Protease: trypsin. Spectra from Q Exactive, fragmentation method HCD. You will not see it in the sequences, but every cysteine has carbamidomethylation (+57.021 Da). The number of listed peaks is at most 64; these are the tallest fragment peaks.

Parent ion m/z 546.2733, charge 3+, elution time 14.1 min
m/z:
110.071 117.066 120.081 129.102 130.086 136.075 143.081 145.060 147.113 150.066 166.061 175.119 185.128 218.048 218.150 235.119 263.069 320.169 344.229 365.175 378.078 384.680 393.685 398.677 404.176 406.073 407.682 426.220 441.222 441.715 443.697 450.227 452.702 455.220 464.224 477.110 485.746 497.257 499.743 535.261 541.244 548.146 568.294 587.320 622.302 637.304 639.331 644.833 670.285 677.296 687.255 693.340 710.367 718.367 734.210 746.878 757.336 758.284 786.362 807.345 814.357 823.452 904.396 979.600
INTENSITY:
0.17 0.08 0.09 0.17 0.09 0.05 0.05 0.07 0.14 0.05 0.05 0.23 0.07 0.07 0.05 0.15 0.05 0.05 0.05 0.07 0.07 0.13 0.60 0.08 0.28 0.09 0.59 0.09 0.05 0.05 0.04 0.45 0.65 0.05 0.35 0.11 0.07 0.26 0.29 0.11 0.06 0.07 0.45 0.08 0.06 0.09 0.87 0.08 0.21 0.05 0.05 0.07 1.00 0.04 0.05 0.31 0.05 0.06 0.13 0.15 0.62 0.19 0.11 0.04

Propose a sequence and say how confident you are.
GSGFDRGHLAAAANHR (99%)

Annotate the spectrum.
* 175.119 = y1
* 426.220 = y3
* 497.257 = y4
* 568.294 = y5
* 639.331 = y6
* 320.169 = y6^2+
* 710.367 = y7
* 823.452 = y8
* 587.320 = y11^2+
* 644.833 = y12^2+
* 718.367 = y13^2+
* 746.878 = y14^2+
* 145.060 = b2
* 677.296 = b7
* 814.357 = b8
* 407.682 = b8^2+
* 464.224 = b9^2+
* 499.743 = b10^2+
* 535.261 = b11^2+
* 622.302 = y6-NH3
* 693.340 = y7-NH3
* 398.677 = b8-H2O^2+
* 455.220 = b9-H2O^2+
* 117.066 = a2
* 786.362 = a8
* 143.081 = internal-AA
* 185.128 = internal-LA
* 110.071 = imm(H)
* 120.081 = imm(F)

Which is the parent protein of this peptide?
Endonuclease G, mitochondrial (ENDOG, Q14249), residues 134 to 149.

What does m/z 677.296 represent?
The ion b7 accounts for m/z 677.296: the first 7 residues (GSGFDRG), charge 1+.

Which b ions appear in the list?
b2, b7, b8, b9, b10 and b11.

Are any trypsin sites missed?
1, namely after R6.